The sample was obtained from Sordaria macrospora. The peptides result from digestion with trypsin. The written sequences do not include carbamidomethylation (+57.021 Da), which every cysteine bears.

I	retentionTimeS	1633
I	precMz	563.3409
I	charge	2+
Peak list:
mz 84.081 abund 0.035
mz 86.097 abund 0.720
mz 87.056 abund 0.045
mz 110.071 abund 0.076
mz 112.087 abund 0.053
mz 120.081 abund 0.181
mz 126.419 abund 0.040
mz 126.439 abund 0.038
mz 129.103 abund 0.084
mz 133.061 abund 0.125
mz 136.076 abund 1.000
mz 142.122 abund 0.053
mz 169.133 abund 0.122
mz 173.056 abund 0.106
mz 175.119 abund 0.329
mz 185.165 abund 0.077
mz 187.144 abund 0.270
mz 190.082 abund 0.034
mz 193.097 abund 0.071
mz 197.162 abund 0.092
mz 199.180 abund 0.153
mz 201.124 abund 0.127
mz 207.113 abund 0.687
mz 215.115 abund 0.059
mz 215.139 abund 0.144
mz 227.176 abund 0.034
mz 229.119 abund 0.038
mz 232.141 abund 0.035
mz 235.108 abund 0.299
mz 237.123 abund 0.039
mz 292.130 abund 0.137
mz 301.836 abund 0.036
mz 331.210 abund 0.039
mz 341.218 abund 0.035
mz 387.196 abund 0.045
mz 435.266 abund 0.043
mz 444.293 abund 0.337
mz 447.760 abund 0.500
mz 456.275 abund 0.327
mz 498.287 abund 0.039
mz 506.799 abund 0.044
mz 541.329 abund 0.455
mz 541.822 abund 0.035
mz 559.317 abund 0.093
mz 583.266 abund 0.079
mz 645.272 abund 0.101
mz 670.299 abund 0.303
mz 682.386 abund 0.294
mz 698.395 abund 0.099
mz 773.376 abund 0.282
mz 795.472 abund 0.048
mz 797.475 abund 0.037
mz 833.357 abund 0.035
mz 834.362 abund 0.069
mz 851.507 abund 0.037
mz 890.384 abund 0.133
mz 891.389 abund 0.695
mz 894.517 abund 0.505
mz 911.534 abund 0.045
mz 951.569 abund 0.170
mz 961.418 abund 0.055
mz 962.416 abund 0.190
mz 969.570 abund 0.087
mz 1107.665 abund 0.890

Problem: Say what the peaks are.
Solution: y1 +R at 175.119, y2 +G at 232.141, y3 +V at 331.210, y4 +I at 444.293, y5 +D at 559.317, y8 +PVR at 911.534, y8^2 at 456.275, y9^2 +T at 506.799, b2 +LT at 215.139, b6 at 682.386, b7 +I at 795.472, b9 +VG at 951.569, y2-17 at 215.115, y6-17 at 698.395, y8-17 at 894.517, y8-17^2 at 447.760, y9-17^2 at 498.287, a2 at 187.144, imm. L/I at 86.097, imm. R-17 at 112.087

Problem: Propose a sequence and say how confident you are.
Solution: LTPVRDIVGR
Confidence: 0.99
Probable co-eluting peptide: YAGYSTCFR, 2+, precursor 562.75. Ions: b2 at 235.108, b3 at 292.130, y4 at 583.266, y5 at 670.299, y6 at 833.357, y7 at 890.384, y8 at 961.418